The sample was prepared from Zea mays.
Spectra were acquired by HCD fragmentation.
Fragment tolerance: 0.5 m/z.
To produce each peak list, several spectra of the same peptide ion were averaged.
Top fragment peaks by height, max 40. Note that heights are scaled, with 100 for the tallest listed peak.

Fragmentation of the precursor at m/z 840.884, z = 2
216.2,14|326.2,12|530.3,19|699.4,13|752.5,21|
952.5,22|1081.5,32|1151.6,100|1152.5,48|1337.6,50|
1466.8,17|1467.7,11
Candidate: TLEWAEAEVDESSSK - 0.60; something else - 0.40
Fragment ions:
216.2	y2-H2O
326.2	b3-H2O
530.3	b4
1151.6	y11
1152.5	y11 iso1
1337.6	y12
1466.8	y13
1467.7	y13 iso1